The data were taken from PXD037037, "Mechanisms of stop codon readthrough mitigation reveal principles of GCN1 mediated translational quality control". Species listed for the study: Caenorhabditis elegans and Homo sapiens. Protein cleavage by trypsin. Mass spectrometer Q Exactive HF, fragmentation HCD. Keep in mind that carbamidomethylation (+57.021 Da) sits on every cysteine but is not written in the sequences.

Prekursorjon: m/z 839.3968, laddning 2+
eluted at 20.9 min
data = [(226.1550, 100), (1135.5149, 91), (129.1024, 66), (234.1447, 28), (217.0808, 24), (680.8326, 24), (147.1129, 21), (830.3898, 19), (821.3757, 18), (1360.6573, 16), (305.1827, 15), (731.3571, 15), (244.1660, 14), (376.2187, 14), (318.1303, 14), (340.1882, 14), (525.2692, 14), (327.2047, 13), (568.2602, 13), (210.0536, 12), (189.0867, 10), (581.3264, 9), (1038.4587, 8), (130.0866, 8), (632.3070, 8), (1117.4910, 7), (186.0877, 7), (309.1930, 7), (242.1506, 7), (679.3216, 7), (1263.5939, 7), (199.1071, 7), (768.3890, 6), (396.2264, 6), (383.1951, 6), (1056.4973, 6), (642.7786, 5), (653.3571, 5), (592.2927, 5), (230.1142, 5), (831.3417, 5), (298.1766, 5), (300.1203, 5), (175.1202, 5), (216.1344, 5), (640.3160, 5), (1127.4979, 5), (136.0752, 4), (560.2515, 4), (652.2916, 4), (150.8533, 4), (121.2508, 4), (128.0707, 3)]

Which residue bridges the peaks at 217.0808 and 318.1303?
Difference 101.0495, in line with threonine (T) (residue mass 101.0477).

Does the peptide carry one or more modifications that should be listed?
Modifications to report: none.

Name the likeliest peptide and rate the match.
SETPKPEETSSEAASK
ID confidence: 99%
Also possible: -

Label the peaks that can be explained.
147.1129 = y1, 234.1447 = y2, 305.1827 = y3, 376.2187 = y4, 592.2927 = y6, 679.3216 = y7, 1038.4587 = y10, 1135.5149 = y11, 568.2602 = y11++, 632.3070 = y12++, 1360.6573 = y13, 680.8326 = y13++, 731.3571 = y14++, 217.0808 = b2, 318.1303 = b3, 129.1024 = y1-H2O, 130.0866 = y1-NH3, 216.1344 = y2-H2O, 1117.4910 = y11-H2O, 300.1203 = b3-H2O, 525.2692 = b5-H2O, 642.7786 = b12-H2O++, 189.0867 = a2, 830.3898 = p-H2O++, 199.1071 = TP internal, 226.1550 = PK internal, 230.1142 = AAS internal, 309.1930 = TPK-H2O internal, 327.2047 = TPK internal

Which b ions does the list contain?
b2 and b3.

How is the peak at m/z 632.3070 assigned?
Assignment for m/z 632.3070: y12++, i.e. the last 12 residues (KPEETSSEAASK), charge 2+.

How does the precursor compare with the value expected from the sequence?
From the calculated m/z, 839.3943, an error of +3.0 ppm follows.

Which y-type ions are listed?
y1, y2, y3, y4, y6, y7, y10, y11, y12, y13 and y14.